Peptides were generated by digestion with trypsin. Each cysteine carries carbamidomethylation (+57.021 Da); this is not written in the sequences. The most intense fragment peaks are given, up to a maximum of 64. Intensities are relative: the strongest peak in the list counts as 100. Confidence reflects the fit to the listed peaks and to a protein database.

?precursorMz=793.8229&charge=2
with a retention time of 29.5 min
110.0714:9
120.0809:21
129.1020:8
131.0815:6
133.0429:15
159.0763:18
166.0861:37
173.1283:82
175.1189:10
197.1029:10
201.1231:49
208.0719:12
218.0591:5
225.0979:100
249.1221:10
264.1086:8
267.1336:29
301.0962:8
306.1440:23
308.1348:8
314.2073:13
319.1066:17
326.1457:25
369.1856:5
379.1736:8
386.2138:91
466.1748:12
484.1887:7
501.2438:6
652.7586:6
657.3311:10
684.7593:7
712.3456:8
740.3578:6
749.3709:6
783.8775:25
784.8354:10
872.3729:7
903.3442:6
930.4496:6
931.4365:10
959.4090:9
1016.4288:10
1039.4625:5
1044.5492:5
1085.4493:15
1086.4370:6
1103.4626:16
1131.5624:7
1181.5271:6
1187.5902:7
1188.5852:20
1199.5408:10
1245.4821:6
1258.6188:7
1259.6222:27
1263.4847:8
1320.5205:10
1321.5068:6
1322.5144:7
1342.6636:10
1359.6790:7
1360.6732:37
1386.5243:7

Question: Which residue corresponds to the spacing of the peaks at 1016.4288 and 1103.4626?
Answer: The gap is 87.0338, which matches serine (S), residue mass 87.0320.

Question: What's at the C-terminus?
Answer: Phenylalanine, i.e. F.

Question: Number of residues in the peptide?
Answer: A total of 14 residues.

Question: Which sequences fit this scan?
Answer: TVLM[Oxidation]NHCSGSCGTF
Confidence: 95%

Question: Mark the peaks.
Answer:
mz,ion
110.0714,Imm-H
120.0809,Imm-F
133.0429,Imm-C(cam)
166.0861,y1
173.1283,a2
201.1231,b2
249.1221,y2-H2O
267.1336,y2
301.0962,CGT-H2O internal
306.1440,y3-H2O
314.2073,b3
319.1066,CGT internal
466.1748,y4-H2O
484.1887,y4
684.7593,y12-H2O++
712.3456,b6
872.3729,b7
959.4090,b8
1016.4288,b9
1039.4625,b10-CH4SO
1085.4493,b10-H2O
1086.4370,b10-NH3
1103.4626,b10
1245.4821,b11-H2O
1263.4847,b11
1320.5205,b12
1386.5243,y12

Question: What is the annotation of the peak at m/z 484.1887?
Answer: For m/z 484.1887, the assignment is y4: the last 4 residues (CGTF), charge 1+.

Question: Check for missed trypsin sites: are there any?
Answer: None were missed.

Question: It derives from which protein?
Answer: Mucin-2 (MUC2, Q02817, Homo sapiens), residues 5202 to 5215.

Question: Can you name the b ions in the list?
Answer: b2, b3, b6, b7, b8, b9, b10, b11 and b12.